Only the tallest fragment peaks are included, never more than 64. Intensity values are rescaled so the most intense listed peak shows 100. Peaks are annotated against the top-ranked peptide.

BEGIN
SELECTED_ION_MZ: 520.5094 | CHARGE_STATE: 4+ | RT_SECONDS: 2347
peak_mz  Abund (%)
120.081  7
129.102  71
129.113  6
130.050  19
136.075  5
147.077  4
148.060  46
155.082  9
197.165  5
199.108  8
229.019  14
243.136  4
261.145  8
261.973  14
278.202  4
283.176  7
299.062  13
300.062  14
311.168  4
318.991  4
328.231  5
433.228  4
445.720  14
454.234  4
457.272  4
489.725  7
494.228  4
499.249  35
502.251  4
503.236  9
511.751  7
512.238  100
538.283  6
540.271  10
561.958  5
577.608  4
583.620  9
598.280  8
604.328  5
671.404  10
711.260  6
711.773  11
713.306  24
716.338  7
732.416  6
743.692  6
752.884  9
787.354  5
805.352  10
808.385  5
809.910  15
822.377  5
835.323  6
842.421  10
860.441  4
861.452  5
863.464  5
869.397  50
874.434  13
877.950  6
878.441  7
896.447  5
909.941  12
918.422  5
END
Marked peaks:
148.060	y1
261.145	y2
328.231	b3
671.404	b6
457.272	b8^2
752.884	b13^2
502.251	b13^3
809.910	b14^2
540.271	b14^3
874.434	b15^2
909.941	b16^2
130.050	y1-H2O
243.136	y2-H2O
129.113	immonium R
Suggested sequence: KAKTLEIEAC(cam)RGM(ox)NEALE
Certainty: probable
Modifications: carbamidomethylation on C10 and oxidation on M13; Intensity explained: 22%; Taxon: Homo sapiens; Precursor neutral mass: 2078.008 Da; Order not shown by the fragments: K1-K3, T4-E6, I7-E8, A9-M13

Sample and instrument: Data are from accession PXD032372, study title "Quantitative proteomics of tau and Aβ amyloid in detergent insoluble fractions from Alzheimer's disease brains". Organism(s): Homo sapiens. Experimental condition: material: frontal cortex; clinical group: Alzheimer's disease. The sample was digested using Lys-N. Instrument: Orbitrap Eclipse, HCD.